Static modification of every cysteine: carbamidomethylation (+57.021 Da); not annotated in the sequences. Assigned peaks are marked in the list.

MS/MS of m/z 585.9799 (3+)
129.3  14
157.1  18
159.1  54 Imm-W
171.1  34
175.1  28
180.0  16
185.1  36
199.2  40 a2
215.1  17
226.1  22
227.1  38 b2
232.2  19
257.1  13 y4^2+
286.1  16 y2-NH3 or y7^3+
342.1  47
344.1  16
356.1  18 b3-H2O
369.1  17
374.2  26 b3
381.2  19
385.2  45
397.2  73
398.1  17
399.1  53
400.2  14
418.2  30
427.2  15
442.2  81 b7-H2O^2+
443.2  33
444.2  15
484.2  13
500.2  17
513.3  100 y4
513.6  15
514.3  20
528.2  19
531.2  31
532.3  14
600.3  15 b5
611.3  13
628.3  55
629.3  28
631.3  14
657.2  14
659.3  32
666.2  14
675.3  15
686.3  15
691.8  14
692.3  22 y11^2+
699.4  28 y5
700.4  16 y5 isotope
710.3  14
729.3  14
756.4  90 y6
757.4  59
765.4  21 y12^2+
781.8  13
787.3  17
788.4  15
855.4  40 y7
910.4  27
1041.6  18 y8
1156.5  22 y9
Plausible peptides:
1. ILM(ox)PEDWVGWPLRK (firm)
Precursor mass error: +0.0 ppm
Matched intensity: 37%
Bonds covered: 8 of 13
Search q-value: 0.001
Protein match: NAD(P)H-quinone oxidoreductase subunit J (ndhJ, Q10YT5)
Organism: Trichodesmium erythraeum
Precursor neutral mass: 1754.918 Da

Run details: Source organism: Trichodesmium erythraeum IMS101. The enzyme used for digestion was trypsin. Which instrument? Orbitrap Fusion. Fragment tolerance: 0.5 m/z.